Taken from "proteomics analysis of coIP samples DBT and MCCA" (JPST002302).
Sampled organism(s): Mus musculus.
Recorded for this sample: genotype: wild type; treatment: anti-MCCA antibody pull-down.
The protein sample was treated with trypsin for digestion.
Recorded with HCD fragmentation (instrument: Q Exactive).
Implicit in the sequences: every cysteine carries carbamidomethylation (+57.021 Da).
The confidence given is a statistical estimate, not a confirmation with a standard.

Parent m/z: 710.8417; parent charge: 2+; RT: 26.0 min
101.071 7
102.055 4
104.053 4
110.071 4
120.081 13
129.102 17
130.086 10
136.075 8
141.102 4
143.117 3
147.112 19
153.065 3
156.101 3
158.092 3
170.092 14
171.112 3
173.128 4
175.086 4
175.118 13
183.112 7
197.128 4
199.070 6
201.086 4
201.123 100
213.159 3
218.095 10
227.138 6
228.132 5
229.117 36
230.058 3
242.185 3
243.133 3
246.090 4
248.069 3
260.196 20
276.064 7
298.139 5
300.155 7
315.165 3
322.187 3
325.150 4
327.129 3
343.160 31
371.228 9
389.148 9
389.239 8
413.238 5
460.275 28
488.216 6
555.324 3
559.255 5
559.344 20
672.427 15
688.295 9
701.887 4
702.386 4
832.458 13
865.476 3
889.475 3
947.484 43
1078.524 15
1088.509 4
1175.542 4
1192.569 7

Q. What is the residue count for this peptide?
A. 12 residues in total.

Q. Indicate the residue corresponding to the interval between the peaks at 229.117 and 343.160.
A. They sit 114.043 apart, and that matches asparagine (N) (residue mass 114.043).

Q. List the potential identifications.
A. DLNMDCIVAEIK
ID confidence: 99%

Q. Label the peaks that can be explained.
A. 147.112 y1 +K, 260.196 y2 +I, 389.239 y3 +E, 460.275 y4 +A, 559.344 y5 +V, 672.427 y6 +I, 832.458 y7 +C, 947.484 y8 +D, 1078.524 y9 +M, 1192.569 y10 +N, 229.117 b2 +DL, 343.160 b3 +N, 129.102 y1-H2O, 130.086 y1-NH3, 242.185 y2-H2O, 371.228 y3-H2O, 1175.542 y10-NH3, 325.150 b3-H2O, 201.123 a2, 315.165 a3, 143.117 int VA-CO, 171.112 int VA, 201.086 int AE, 213.159 int IV, 218.095 int NM-CO, 228.132 int LN, 243.133 int EI, 246.090 int NM, 248.069 int DC-CO, 276.064 int DC, 300.155 int VAE, 389.148 int DCI, 413.238 int IVAE, 488.216 int DCIV, 102.055 imm(E), 104.053 imm(M)

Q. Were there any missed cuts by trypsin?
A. No, none.